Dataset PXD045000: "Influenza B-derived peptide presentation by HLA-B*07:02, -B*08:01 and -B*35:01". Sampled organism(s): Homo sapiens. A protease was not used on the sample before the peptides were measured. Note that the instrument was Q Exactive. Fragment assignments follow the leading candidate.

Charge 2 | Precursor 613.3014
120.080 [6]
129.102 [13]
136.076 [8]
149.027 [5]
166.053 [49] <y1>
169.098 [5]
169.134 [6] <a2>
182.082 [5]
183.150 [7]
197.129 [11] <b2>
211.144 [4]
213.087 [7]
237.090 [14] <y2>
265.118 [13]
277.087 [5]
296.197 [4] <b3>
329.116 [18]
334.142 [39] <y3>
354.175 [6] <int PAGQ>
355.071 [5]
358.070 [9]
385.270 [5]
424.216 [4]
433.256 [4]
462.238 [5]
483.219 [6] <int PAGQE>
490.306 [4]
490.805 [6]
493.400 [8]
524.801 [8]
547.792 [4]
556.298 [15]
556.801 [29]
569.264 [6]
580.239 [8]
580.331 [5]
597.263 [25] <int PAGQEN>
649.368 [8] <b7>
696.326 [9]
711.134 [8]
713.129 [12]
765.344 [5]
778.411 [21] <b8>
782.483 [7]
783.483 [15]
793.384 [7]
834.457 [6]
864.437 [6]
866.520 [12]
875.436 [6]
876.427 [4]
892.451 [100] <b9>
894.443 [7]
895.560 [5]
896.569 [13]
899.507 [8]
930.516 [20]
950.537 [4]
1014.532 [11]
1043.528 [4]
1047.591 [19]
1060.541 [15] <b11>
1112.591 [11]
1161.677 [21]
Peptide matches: {"VPVPAGQENPAM(+15.99)": 0.99}
PTMs: oxidation on M12
Theoretical neutral mass: 1224.5809 Da
Error: +6.0 ppm
From protein: Condensin-2 complex subunit D3 (NCAPD3, P42695)
Residues: 1297-1308
Organism: Homo sapiens
Stretches of unproven order: V1-P2, P4-Q7